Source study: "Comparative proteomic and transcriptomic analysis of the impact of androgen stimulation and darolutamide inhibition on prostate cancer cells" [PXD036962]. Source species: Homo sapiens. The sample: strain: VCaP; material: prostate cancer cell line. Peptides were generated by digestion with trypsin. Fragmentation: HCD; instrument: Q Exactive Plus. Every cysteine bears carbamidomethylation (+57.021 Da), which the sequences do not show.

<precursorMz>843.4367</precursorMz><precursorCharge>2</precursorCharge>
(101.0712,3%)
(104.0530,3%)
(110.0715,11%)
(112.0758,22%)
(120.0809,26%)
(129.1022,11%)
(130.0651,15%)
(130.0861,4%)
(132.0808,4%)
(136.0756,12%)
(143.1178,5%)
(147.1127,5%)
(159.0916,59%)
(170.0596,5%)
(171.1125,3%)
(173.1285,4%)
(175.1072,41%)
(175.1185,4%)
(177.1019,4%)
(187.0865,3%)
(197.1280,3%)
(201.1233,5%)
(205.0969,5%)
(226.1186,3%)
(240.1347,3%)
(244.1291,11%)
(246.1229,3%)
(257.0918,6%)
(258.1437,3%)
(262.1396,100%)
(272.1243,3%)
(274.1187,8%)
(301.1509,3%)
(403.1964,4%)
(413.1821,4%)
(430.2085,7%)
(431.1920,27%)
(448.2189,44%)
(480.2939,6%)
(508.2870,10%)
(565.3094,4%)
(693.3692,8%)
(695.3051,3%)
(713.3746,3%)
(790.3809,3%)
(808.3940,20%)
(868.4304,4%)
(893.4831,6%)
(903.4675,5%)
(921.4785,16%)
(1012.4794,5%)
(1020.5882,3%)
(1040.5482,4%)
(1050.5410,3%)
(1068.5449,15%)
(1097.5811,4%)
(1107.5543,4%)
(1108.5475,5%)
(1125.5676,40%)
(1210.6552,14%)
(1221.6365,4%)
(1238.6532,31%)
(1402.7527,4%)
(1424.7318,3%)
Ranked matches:
1. LSGLHGQDLFGIWSK(+27.99) (0.45)
2. LSGLHGQDLFGIWS(+27.99)K (0.45)
Too few site-determining ions to place the modification firmly.
Organism: Homo sapiens
Matched peaks (first sequence):
* 262.1396 = y2
* 159.0916 = imm W
* 448.2189 = y3
* 175.1072 = y1
* 1125.5676 = b11
* 1238.6532 = b12
* 431.1920 = y3-NH3
* 120.0809 = imm F
* 808.3940 = b8
* 921.4785 = b9
* 1068.5449 = b10
* 1210.6552 = a12
* 110.0715 = imm H
* 244.1291 = y2-H2O
* 508.2870 = b5
* 274.1187 = int. WS
* 693.3692 = b7
* 430.2085 = y3-H2O
* 893.4831 = a9
* 480.2939 = a5
* 205.0969 = int. FG
* 201.1233 = b2
* 143.1178 = int. GL-CO
* 903.4675 = b9-H2O
* 1108.5475 = b11-NH3
* 1107.5543 = b11-H2O
* 177.1019 = int. FG-CO
* 1040.5482 = a10
* 565.3094 = b6
* 173.1285 = a2
* 1221.6365 = b12-NH3
* 101.0712 = imm Q
* 246.1229 = int. WS-CO
* 790.3809 = b8-H2O
* 1424.7318 = b13
* 240.1347 = b3-H2O
* 171.1125 = int. GL
* 1050.5410 = b10-H2O
* 258.1437 = b3